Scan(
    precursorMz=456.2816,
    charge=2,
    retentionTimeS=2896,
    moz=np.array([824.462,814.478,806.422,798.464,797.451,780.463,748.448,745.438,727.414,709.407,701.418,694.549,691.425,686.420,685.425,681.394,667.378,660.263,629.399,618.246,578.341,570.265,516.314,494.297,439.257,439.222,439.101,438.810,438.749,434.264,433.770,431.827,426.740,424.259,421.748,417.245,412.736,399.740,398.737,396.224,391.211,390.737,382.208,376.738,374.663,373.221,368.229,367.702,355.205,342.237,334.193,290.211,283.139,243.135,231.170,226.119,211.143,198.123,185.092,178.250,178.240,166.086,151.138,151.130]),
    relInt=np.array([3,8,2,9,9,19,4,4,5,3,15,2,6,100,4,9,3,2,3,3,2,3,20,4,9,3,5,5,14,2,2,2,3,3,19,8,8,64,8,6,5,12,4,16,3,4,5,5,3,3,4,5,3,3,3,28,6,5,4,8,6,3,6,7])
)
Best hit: LPVNGVTVL 90%
Modified residues: none
Calculated mass: 910.5488 Da
Mass error: -0.1 ppm
Share of listed intensity explained: 11%
Bond coverage: 5 of 8
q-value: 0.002
Protein match: Serine/threonine-protein kinase LMTK3 (LMTK3, Q96Q04)
Position in protein: 921-929
Residues the ladder does not order: V3-N4, G5-T7
Annotation: b2 (211.143) | y2 (231.170) | b4 (424.259) | b7 (681.394) | y7 (701.418) | b8 (780.463) | y8 (798.464)

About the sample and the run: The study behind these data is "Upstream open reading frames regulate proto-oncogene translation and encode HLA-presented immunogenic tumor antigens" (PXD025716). Sample source (organism): Homo sapiens. Sample conditions: material: CD34-enriched hematopoietic progenitor cells from mobilized blood; clinical group: benign (no hematological malignancy); extract: HLA class I peptides (W6/32 immunoaffinity); method: nano-LC-MS/MS, Orbitrap Fusion Lumos, CID, positive. Protease: none. Ions fragmented via CID.